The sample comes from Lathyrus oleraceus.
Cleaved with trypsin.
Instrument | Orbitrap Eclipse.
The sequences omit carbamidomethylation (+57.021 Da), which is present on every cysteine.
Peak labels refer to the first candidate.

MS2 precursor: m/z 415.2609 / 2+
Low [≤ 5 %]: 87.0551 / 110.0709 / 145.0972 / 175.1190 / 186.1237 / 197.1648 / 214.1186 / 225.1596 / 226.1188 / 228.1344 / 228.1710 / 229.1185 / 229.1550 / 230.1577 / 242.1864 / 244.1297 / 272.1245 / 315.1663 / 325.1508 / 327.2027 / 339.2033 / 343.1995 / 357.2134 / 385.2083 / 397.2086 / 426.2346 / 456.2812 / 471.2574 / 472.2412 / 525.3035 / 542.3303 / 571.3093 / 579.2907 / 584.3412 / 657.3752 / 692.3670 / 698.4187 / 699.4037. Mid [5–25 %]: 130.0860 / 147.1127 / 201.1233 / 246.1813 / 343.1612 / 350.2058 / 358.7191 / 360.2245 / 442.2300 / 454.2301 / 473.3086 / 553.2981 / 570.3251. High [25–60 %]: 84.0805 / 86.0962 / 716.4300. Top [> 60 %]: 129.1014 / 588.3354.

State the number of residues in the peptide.
Length: 7 residues.

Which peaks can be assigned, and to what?
y1 = 147.11, y2 = 246.18, y3 = 360.22, y4 = 473.31, y5 = 588.34, y6 = 716.43, y6^2 = 358.72, b2 = 242.19, b3 = 357.21, b5 = 584.34, y1-H2O = 129.10, y1-NH3 = 130.09, y2-H2O = 228.17, y2-NH3 = 229.16, y3-NH3 = 343.20, y4-NH3 = 456.28, y5-H2O = 570.33, y5-NH3 = 571.31, y6-H2O = 698.42, y6-NH3 = 699.40, y6-NH3^2 = 350.21, b2-NH3 = 225.16, b3-H2O = 339.20, int(NV-CO) = 186.12, int(DL-CO) = 201.12, int(NV) = 214.12, int(LN) = 228.13, int(DL) = 229.12, int(KD) = 244.13, int(LNV) = 327.20, int(DLN) = 343.16, int(DLNV) = 442.23, int(KDLN) = 471.26, imm K-NH3 = 84.08, imm L/I = 86.10, imm N = 87.06

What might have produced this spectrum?
1) IKDLNVK: 99%